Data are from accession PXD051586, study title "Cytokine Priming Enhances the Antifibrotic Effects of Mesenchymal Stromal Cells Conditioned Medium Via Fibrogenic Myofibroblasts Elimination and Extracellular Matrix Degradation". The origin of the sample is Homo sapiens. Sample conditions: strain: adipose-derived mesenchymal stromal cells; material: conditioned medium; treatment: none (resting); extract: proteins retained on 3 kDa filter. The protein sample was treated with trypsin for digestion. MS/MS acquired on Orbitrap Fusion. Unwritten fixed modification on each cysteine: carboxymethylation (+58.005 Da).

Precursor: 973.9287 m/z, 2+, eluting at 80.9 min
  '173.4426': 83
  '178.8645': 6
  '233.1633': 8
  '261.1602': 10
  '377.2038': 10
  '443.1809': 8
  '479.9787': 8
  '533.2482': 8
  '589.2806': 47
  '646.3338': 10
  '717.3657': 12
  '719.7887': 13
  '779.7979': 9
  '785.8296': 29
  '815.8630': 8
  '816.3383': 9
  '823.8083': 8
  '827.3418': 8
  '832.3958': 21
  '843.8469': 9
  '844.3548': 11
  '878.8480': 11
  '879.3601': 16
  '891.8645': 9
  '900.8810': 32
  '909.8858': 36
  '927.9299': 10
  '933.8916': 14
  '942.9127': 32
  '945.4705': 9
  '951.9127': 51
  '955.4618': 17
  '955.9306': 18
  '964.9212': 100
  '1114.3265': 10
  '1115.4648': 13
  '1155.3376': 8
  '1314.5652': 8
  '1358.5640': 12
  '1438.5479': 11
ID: none found